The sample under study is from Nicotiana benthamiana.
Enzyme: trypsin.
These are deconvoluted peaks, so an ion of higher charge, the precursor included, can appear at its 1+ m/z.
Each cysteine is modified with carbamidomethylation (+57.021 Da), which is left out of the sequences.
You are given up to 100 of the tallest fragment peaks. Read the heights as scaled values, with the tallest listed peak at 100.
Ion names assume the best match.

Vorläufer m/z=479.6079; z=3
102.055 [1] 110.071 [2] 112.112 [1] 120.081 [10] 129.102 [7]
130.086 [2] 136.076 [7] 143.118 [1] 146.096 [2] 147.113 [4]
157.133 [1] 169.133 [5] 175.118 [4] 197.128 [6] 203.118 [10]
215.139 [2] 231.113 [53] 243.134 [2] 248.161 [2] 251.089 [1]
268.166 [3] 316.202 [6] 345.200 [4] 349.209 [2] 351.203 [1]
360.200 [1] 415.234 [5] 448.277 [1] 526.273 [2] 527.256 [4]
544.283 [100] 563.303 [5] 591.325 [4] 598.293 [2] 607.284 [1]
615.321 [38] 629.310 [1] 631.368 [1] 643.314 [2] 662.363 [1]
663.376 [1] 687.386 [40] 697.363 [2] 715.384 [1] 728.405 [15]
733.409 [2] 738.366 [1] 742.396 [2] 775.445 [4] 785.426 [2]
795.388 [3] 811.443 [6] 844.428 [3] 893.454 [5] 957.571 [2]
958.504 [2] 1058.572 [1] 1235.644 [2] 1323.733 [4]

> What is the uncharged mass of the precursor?
Subtract 1.00728 from the m/z and multiply the result by 3: 1435.802 Da.

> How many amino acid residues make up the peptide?
13 residues long.

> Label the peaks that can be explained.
{"y1 +K": 147.113, "y2 +T": 248.161, "y3 +T": 349.209, "y4 +V": 448.277, "y5 +D": 563.303, "y7 +AV": 733.409, "y10 +PDL": 1058.572, "y12 +KH": 1323.733, "b5": 591.325, "b7 +LA": 775.445, "y1-H2O": 129.102, "y1-NH3": 130.086, "y8-NH3(2+)": 415.234, "b6-NH3": 687.386, "Imm-H": 110.071}

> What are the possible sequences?
* LKHPDLAVDVTTK | 0.99

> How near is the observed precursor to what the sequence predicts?
We calculate m/z 479.6084, so the error is -1.1 ppm.

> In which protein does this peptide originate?
Serrate RNA effector molecule isoform X1 (LOC104214238, A0A1U7VB37, Nicotiana sylvestris), residues 537 to 549 (not unique: other genes encoding it, 2).

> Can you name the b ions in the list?
b5 and b7.